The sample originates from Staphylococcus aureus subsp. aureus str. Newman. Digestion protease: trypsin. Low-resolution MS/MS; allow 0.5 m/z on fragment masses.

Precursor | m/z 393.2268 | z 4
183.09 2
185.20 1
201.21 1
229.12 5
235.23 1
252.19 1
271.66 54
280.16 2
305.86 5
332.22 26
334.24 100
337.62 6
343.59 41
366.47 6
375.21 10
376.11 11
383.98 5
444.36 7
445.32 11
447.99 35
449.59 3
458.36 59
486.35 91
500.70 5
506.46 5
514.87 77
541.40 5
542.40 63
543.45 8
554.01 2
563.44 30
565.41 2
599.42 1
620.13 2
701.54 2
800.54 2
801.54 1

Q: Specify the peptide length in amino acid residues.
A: Length: 13 residues.

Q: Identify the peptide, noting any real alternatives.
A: IDVK[Label:13C(6)15N(2)]GEHQLPLFR[Label:13C(6)15N(4)]
Confidence: 99%
Also possible: none

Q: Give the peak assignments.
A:
* 332.22 = y2 +FR[Label:13C(6)15N(4)]
* 445.32 = y3 +L
* 542.40 = y4 +P
* 271.66 = y4^2
* 554.01 = y9^2
* 447.99 = y11^3 +VK[Label:13C(6)15N(2)]
* 486.35 = y12^3 +D
* 229.12 = b2 +ID
* 458.36 = b8^2
* 514.87 = b9^2 +L
* 343.59 = b9^3
* 563.44 = b10^2 +P
* 376.11 = b10^3
* 543.45 = y4 iso1

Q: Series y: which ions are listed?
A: y2, y3, y4, y9, y11 and y12.

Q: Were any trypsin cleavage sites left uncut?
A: No site was missed.

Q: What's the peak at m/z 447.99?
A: Assignment for m/z 447.99: y11^3, i.e. the last 11 residues (VKGEHQLPLFR), charge 3+.

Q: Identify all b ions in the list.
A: b2, b8, b9 and b10.